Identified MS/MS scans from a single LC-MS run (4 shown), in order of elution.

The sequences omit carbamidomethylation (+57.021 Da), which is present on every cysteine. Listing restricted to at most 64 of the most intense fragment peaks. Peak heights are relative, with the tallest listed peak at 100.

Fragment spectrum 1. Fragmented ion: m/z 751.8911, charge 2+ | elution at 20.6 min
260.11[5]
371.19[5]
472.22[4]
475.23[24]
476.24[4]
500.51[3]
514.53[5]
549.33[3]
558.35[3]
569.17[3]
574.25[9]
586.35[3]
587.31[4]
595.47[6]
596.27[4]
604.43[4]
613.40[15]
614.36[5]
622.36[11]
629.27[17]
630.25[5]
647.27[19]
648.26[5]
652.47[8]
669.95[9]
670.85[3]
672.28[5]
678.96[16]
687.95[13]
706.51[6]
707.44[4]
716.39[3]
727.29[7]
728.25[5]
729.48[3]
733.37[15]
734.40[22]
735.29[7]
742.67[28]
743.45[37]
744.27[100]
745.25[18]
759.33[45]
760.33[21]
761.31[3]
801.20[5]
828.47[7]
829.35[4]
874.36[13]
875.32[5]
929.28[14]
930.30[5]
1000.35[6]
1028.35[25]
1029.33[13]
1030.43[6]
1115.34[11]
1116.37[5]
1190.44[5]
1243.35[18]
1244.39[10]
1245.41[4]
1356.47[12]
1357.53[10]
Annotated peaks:
260.11 y2 +LK
475.23 y4 +SQ
574.25 y5 +V
759.33 y7 +GQ
874.36 y8 +N[Deamidated]
1190.44 y10 +CR
652.47 y11^2+ +L
687.95 y12^2+ +A
629.27 b6
744.27 b7 +N[Deamidated]
801.20 b8 +G
929.28 b9 +Q
1028.35 b10 +V
1115.34 b11 +S
1243.35 b12 +Q
622.36 b12^2+
1356.47 b13 +L
727.29 b7-NH3
1000.35 a10
678.96 b13^2+ or y12-H2O^2+
742.67 parent-H2O^2+
476.24 y4 iso1
630.25 b6 iso1
745.25 b7 iso1
760.33 y7 iso1
875.32 y8 iso1
930.30 b9 iso1
1029.33 b10 iso1
1116.37 b11 iso1
1244.39 b12 iso1
Peptide: GAALCRN[Deamidated]GQVSQLK
Match confidence: 0.99

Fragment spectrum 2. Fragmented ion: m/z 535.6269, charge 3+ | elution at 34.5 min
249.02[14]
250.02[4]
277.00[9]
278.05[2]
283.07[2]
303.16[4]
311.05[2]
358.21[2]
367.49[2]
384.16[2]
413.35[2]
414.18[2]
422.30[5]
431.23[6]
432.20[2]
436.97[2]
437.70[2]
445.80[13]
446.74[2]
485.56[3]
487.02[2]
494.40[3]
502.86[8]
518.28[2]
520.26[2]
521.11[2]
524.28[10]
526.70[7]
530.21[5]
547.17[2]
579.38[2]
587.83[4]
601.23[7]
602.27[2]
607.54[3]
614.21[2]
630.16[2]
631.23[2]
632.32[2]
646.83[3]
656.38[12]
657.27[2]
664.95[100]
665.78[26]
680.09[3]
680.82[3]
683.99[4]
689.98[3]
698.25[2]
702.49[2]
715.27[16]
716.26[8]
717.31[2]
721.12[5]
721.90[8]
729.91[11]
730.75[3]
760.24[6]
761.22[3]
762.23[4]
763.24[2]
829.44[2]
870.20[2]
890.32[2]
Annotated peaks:
303.16 y3 +GVK
431.23 y4 +Q
530.21 y5 +V
601.23 y6 +A
715.27 y7 +N
422.30 y8^2+ +Q
664.95 y12^2+
721.90 y13^2+ +I
277.00 b2 +YI
520.26 b4 +N[Deamidated]K
762.23 b6 +EI
890.32 b7 +Q
445.80 b7^2+
502.86 b8^2+ +N
587.83 b10^2+ +AV
729.91 b13^2+ +QGV
249.02 a2
432.20 y4 iso1
602.27 y6 iso1
716.26 y7 iso1
763.24 b6 iso1
Peptide: YIN[Deamidated]KEIQNAVQGVK
Match confidence: 0.98

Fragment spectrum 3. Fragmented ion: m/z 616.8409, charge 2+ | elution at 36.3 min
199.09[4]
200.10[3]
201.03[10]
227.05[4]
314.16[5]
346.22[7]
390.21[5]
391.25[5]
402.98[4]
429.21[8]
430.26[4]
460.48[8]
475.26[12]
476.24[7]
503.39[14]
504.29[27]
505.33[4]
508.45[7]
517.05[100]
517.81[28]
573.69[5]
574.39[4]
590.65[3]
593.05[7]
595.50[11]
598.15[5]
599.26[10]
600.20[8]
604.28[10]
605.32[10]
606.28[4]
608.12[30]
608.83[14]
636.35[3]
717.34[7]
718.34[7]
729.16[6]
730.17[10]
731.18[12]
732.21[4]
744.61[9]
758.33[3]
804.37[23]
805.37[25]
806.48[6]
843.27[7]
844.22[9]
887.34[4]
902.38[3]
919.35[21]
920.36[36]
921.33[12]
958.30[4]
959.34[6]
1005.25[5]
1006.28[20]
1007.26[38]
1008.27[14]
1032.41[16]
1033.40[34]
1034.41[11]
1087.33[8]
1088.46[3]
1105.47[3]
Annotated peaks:
346.22 y3 +AKK
475.26 y4 +E
604.28 y5 +E
717.34 y6 +L
804.37 y7 +S
919.35 y8 +N[Deamidated]
460.48 y8^2+
1032.41 y9 +L
517.05 y9^2+
201.03 b2 +SL
314.16 b3 +L
429.21 b4 +N[Deamidated]
758.33 b7 +SLE
887.34 b8 +E
958.30 b9 +A
902.38 y8-NH3
608.12 parent-H2O^2+
Peptide: SLLN[Deamidated]SLEEAKK
Match confidence: 0.98

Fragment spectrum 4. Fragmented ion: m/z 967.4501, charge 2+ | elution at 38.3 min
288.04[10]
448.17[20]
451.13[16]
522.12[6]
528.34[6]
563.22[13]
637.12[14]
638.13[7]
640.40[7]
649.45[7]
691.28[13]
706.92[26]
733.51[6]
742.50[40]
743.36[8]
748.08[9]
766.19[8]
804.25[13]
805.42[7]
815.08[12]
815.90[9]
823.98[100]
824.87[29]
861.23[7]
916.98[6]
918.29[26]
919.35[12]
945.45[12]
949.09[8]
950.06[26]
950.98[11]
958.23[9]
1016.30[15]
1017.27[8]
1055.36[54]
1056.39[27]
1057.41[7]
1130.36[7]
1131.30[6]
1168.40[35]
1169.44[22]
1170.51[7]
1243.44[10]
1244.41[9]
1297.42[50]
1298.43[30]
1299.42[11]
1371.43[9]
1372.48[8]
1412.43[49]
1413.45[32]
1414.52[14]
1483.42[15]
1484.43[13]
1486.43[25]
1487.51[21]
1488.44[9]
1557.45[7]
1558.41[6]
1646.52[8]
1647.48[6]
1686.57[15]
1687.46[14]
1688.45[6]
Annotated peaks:
448.17 y4
563.22 y5 +D
691.28 y6 +Q
804.25 y7 +L
918.29 y8 +N
1055.36 y9 +H
528.34 y9^2+
1168.40 y10 +I
1297.42 y11 +E
649.45 y11^2+
1412.43 y12 +N[Deamidated]
706.92 y12^2+
1483.42 y13 +A
742.50 y13^2+
1646.52 y14 +Y
823.98 y14^2+
916.98 y15^2+ +W
288.04 b2 +TW
451.13 b3 +Y
522.12 b4 +A
637.12 b5 +N[Deamidated]
766.19 b6 +E
1016.30 b8 +IH
1130.36 b9 +N
1243.44 b10 +L
1371.43 b11 +Q
1486.43 b12 +D
1557.45 b13 +A
1686.57 b14 +E
640.40 y11-H2O^2+
748.08 b6-H2O
861.23 b7-H2O
958.23 parent-H2O^2+
638.13 b5 iso1
805.42 y7 iso1
919.35 y8 iso1
1017.27 b8 iso1
1056.39 y9 iso1
1131.30 b9 iso1
1169.44 y10 iso1
1244.41 b10 iso1
1298.43 y11 iso1
1372.48 b11 iso1
1413.45 y12 iso1
1484.43 y13 iso1
1487.51 b12 iso1
1558.41 b13 iso1
1647.48 y14 iso1
1687.46 b14 iso1
Peptide: TWYAN[Deamidated]EIHNLQDAETK
Match confidence: 0.99

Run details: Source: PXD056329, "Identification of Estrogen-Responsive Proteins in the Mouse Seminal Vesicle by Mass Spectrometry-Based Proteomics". The origin of the sample is Mus musculus. Sample conditions: strain: CD-1; material: seminal vesicle; health: orchidectomized; treatment: vehicle (corn oil); time: 5 days daily injection, 24 h after last dose. Cleavage enzyme: trypsin. Measurements were performed with LTQ Orbitrap Velos as the instrument. Fragment tolerance: 0.5 m/z.